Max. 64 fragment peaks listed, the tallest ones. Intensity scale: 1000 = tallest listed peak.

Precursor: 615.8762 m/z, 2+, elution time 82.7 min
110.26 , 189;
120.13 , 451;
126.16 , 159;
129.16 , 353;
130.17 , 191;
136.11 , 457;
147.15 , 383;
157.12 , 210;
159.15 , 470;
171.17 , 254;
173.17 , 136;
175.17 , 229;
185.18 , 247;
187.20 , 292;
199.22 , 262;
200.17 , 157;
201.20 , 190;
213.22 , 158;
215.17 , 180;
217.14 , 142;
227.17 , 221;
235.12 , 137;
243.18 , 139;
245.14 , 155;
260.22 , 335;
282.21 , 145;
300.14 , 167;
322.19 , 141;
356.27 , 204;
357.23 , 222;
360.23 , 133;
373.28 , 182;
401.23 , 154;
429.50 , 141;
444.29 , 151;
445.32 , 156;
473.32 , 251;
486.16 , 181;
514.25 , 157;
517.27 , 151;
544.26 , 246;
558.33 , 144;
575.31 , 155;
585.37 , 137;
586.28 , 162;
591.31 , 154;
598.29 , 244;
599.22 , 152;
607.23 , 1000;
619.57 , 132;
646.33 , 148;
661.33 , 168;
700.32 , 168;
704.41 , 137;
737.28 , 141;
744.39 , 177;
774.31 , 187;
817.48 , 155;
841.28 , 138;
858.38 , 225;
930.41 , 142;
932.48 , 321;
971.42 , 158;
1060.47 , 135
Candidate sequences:
1. [Acetyl]-KQDIIFAILK (prob. 90%)
PTMs: acetylation on the N-terminus | Calculated monoisotopic mass: 1229.7384 Da | Precursor mass error: -0.4 ppm | Cleavages seen: 9 of 9 | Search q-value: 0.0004
Identified fragments:
110.26 , 189 "?";
120.13 , 451 "imm. F";
126.16 , 159 "?";
129.16 , 353 "y1-H2O";
130.17 , 191 "?";
136.11 , 457 "?";
147.15 , 383 "y1";
157.12 , 210 "?";
159.15 , 470 "?";
171.17 , 254 "b1";
173.17 , 136 "?";
175.17 , 229 "?";
185.18 , 247 "?";
187.20 , 292 "?";
199.22 , 262 "?";
200.17 , 157 "?";
201.20 , 190 "?";
213.22 , 158 "?";
215.17 , 180 "?";
217.14 , 142 "?";
227.17 , 221 "?";
235.12 , 137 "?";
243.18 , 139 "y2-NH3";
245.14 , 155 "?";
260.22 , 335 "y2";
282.21 , 145 "b2-NH3";
300.14 , 167 "?";
322.19 , 141 "?";
356.27 , 204 "y3-NH3";
357.23 , 222 "?";
360.23 , 133 "?";
373.28 , 182 "y3";
401.23 , 154 "?";
429.50 , 141 "?";
444.29 , 151 "y4";
445.32 , 156 "?";
473.32 , 251 "?";
486.16 , 181 "?";
514.25 , 157 "?";
517.27 , 151 "?";
544.26 , 246 "?";
558.33 , 144 "?";
575.31 , 155 "?";
585.37 , 137 "?";
586.28 , 162 "?";
591.31 , 154 "y5";
598.29 , 244 "?";
599.22 , 152 "?";
607.23 , 1000 "parent-H2O++";
619.57 , 132 "?";
646.33 , 148 "?";
661.33 , 168 "?";
700.32 , 168 "?";
704.41 , 137 "y6";
737.28 , 141 "?";
744.39 , 177 "?";
774.31 , 187 "?";
817.48 , 155 "y7";
841.28 , 138 "?";
858.38 , 225 "?";
930.41 , 142 "?";
932.48 , 321 "y8";
971.42 , 158 "?";
1060.47 , 135 "?"

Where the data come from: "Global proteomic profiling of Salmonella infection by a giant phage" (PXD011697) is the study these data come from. The sample originates from Salmonella phage SPN3US. Conditions of this sample: material: cells; medium: M9CA medium with glucose. Proteins were digested with trypsin. The mass spectrometer used for acquisition was Orbitrap Fusion Lumos. Fragment m/z values are accurate only to about 0.5.